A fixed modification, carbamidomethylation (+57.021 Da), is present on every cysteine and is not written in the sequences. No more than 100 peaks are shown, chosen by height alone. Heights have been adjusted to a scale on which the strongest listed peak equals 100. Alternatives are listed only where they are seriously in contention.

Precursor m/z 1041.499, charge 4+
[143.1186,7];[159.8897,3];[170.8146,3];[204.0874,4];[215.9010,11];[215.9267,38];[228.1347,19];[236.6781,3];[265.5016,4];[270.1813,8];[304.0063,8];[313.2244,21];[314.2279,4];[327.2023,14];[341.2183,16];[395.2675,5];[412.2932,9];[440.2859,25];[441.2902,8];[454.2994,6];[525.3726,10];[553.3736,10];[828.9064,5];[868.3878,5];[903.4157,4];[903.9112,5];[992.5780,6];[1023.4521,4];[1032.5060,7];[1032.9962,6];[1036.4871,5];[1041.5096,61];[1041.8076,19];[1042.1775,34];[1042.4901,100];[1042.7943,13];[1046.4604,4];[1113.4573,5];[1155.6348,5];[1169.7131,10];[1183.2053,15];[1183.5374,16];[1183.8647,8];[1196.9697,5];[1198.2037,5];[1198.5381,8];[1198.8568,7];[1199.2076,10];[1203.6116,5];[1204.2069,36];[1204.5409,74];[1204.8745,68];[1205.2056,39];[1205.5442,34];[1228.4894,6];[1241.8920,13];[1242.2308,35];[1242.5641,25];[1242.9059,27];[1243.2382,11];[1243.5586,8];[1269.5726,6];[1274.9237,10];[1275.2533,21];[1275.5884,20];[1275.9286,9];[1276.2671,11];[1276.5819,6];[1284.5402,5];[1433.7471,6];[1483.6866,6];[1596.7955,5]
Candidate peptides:
1) LGGIVLPNDGQCHLENDVYTM[+15.9949]SHYYDYPSIAHLVQK, probability 60%
2) other, probability 40%
Measured neutral mass: 4161.967 Da
Annotation: a2 at 143.1186, b3 at 228.1347, GIV internal at 270.1813, a4 at 313.2244, a4 iso1 at 314.2279, GGIV internal at 327.2023, b4 at 341.2183, a5 at 412.2932, b5 at 440.2859, b5 iso1 at 441.2902, a6 at 525.3726, b6 at 553.3736, y9 at 992.5780, y10 at 1155.6348, y30+++ at 1204.2069, y30+++ iso1 at 1204.5409, y30+++ iso2 at 1204.8745, y30+++ iso3 at 1205.2056, y31+++ at 1241.8920, y31+++ iso1 at 1242.2308, y31+++ iso2 at 1242.5641, y31+++ iso3 at 1242.9059, y32+++ at 1274.9237, y32+++ iso1 at 1275.2533, y32+++ iso2 at 1275.5884, y32+++ iso3 at 1275.9286, y12 at 1433.7471, y13 at 1596.7955

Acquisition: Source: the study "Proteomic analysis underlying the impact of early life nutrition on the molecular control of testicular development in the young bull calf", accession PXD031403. Sample source (organism): Bos taurus. Conditions of this sample: material: testes parenchyma. Protease for the digest: trypsin. Precursors were fragmented using HCD; instrument: Q Exactive.